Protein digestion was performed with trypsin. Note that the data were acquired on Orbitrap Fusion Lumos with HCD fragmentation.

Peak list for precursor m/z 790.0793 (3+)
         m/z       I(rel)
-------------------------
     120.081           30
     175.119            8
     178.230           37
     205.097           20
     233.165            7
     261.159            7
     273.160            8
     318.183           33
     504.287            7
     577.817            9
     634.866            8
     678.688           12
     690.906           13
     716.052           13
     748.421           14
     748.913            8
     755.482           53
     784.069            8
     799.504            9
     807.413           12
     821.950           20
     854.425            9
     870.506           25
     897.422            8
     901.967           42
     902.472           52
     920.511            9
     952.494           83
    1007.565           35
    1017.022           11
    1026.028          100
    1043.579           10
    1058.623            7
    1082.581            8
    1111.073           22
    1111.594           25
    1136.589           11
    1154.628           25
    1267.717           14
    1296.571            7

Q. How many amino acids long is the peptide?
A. Length: 20 residues.

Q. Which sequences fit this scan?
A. FGIFTC[Carbamidomethyl]FDILFHDPAVTLVR (99%)

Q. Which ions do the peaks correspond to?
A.
1026.03 → y17^2
952.49 → y16^2
755.48 → y7
902.47 → y15^2 iso1
901.97 → y15^2
1007.57 → y9
318.18 → b3
120.08 → immonium F
1154.63 → y10
870.51 → y8
1111.07 → y19^2
205.10 → b2
821.95 → y14^2
1267.72 → y11
748.42 → y13^2
690.91 → y12^2
1017.02 → y17-18^2
577.82 → y10^2
175.12 → y1
1082.58 → y18^2
784.07 → p-18^3
233.17 → IF-28 internal
261.16 → IF internal
504.29 → y9^2